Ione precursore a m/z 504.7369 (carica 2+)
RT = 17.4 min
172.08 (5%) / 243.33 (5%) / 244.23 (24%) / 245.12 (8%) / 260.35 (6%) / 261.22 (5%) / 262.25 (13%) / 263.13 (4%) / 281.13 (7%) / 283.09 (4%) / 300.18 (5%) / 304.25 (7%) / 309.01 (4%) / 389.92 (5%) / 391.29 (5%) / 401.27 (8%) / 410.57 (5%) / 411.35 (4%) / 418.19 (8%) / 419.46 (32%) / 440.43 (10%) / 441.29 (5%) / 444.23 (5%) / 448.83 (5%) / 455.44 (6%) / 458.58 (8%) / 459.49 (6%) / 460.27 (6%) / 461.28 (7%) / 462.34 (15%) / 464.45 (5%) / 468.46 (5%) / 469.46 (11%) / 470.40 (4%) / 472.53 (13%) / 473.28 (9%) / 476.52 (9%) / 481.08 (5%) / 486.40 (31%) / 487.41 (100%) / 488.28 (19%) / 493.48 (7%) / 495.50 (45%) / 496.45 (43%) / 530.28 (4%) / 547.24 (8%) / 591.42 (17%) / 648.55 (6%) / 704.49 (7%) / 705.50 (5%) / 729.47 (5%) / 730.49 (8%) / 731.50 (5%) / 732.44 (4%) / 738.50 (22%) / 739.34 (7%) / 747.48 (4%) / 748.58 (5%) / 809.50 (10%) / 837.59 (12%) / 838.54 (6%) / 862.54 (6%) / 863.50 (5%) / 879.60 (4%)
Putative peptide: GNVM[Oxidation]ETVDK - confident
Bonds covered: 8 of 8 | Protein: Proline--tRNA ligase 2 (proS2, Q18CD7) | Residues: 305-313 | Precursor neutral mass: 1007.459 Da
Explained peaks: 172.08 = b(2); 243.33 = a(3); 244.23 = y(2)-18; 262.25 = y(2); 401.27 = b(4)-17; 418.19 = b(4); 419.46 = y(7)^2; 462.34 = y(4); 476.52 = y(8)^2; 495.50 = precursor-18^2; 530.28 = b(5)-17; 547.24 = b(5); 591.42 = y(5); 648.55 = b(6); 729.47 = b(7)-18; 730.49 = b(7)-17; 738.50 = y(6); 739.34 = y(6) 13C; 747.48 = b(7); 837.59 = y(7); 838.54 = y(7) 13C; 862.54 = b(8)

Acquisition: Organism: Clostridioides difficile 050-P50-2011. The study examines how Clostridioides difficile adapts to iron limitation and what role the ferric uptake regulator Fur plays, using transcriptomics, proteomics and metabolomics. Wild type and a fur mutant were grown in minimal medium with low (0.2 µM) or high (15 µM) iron and harvested in exponential phase. The proteins underwent trypsin digestion. MS/MS on LTQ Orbitrap Elite, fragmentation by CID. Low-resolution MS/MS; allow 0.5 m/z on fragment masses.